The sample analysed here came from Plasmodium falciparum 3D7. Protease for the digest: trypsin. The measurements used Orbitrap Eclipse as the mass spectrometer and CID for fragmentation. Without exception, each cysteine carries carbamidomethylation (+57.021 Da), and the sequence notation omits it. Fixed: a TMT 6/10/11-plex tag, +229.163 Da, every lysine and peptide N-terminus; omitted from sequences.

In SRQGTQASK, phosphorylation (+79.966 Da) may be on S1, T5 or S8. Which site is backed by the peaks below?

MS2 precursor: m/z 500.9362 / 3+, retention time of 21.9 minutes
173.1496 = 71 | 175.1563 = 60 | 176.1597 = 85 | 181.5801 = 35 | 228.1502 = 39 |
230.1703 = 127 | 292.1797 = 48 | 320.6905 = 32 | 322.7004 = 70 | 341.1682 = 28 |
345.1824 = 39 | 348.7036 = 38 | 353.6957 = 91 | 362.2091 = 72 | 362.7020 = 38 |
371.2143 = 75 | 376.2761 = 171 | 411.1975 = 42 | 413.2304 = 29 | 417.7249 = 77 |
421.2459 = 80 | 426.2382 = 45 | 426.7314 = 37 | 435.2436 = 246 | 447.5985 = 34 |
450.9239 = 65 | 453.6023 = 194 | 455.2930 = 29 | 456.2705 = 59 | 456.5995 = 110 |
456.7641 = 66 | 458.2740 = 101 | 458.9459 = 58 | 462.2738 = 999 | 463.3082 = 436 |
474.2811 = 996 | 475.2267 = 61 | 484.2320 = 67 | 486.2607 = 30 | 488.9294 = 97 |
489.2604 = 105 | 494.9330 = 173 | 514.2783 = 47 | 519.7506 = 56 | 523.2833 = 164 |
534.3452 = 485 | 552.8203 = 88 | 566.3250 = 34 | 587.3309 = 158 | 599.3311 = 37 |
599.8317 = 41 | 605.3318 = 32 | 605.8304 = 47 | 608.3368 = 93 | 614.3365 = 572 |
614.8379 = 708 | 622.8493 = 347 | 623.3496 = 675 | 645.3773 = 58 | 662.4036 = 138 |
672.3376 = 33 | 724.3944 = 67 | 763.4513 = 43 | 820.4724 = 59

S(+79.97)RQGTQASK, with S1 as the site. With the modification on S1 there is a fit to y8^2 at 552.8203, y5 at 763.4513 and y6 at 820.4724; with it on T5 there is not. Supporting ion data: y2 at 463.3082, y3 at 534.3452 and y4 at 662.4036. Fit: S1, not S8.

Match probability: 0.99
Labelled peaks: 228.1502 = b2-H3PO4^2, 230.1703 = intact tag, 292.1797 = b3-H3PO4^2, 320.6905 = b4-H3PO4^2, 322.7004 = y4-H2O^2, 341.1682 = b3^2, 371.2143 = b5-H3PO4^2, 376.2761 = y1, 411.1975 = b5-H2O^2, 435.2436 = b6-H3PO4^2, 455.2930 = b2-H3PO4, 463.3082 = y2, 475.2267 = b6-H2O^2, 484.2320 = b6^2, 494.9330 = parent-H2O^3, 514.2783 = b8-H3PO4^2, 519.7506 = b7^2, 534.3452 = y3, 552.8203 = y8^2, 645.3773 = y4-NH3, 662.4036 = y4, 763.4513 = y5, 820.4724 = y6